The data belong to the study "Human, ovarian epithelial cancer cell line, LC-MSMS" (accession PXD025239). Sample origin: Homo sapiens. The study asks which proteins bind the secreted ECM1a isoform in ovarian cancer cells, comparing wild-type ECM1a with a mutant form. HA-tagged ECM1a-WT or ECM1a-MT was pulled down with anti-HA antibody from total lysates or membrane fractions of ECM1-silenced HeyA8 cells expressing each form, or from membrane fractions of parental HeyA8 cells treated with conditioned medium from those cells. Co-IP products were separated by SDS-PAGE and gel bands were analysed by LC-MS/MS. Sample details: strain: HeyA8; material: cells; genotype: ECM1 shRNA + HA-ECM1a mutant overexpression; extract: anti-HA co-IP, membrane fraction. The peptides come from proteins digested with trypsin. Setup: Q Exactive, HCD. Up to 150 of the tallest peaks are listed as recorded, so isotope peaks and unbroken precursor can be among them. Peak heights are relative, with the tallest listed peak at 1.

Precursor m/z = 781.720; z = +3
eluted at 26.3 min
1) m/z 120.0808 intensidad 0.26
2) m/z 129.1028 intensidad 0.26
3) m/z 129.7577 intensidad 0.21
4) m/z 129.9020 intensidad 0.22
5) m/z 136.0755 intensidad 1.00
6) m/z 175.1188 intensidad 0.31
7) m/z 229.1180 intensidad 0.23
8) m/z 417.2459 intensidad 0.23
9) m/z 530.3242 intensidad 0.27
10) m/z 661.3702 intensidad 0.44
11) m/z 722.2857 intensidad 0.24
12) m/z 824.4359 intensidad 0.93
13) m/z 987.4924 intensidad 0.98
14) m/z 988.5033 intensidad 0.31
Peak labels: 136.08 [imm(Y)]; 175.12 [y1]; 229.12 [int EV]; 417.25 [y3]; 530.32 [y4]; 661.37 [y5]; 824.44 [y6]; 987.49 [y7]; 988.50 [y7 M+1]
Top candidate: EDKIEAEAEVELYYMILER (90%)
Modified residues: none
Theoretical neutral mass: 2342.1352 Da
Matched intensity: 80%
Protein: N-alpha-acetyltransferase 25, NatB auxiliary subunit (NAA25, Q14CX7)
Taxon: Homo sapiens
Stretches of unproven order: E1-L12, L17-E18